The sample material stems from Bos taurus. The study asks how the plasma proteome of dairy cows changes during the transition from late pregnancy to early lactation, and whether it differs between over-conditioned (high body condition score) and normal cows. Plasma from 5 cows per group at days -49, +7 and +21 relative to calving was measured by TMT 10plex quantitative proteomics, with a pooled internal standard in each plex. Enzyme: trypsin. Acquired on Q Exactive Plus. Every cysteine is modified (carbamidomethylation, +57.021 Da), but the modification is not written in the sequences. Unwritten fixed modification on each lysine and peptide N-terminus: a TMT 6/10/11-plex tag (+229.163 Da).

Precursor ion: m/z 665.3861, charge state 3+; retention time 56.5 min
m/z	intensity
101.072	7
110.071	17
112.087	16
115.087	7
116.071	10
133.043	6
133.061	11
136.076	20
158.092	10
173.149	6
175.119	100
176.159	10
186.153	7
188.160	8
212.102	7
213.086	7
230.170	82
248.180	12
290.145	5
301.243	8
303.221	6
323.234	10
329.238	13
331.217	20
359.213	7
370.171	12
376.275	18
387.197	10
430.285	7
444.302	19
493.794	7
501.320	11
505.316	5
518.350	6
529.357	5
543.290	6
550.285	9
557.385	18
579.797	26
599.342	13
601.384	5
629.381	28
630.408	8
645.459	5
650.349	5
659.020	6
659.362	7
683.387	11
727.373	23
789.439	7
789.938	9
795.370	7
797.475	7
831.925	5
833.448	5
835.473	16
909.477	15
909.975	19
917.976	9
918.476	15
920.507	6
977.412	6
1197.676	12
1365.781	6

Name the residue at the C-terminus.
The residue is arginine (R).

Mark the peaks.
175.119 y1+
230.170 intact tag
629.381 b4+
112.087 immonium R-NH3
599.342 y8++
329.238 b1+
1197.676 y8+
683.387 y10++
501.320 b3+
158.092 y1-NH3+
323.234 y3++
301.243 a1+
101.072 immonium Q
430.285 b2+
797.475 b6+
493.794 y6++
1365.781 y10+
645.459 y3+
601.384 a4+

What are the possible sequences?
VTAQPAPNPEDLKR, secure, 99%

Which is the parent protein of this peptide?
Alpha-2-macroglobulin (A2M, Q7SIH1), residues 1254 to 1267.

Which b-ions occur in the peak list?
b1, b2, b3, b4 and b6.

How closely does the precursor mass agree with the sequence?
Calculated m/z: 665.3860; error: +0.1 ppm.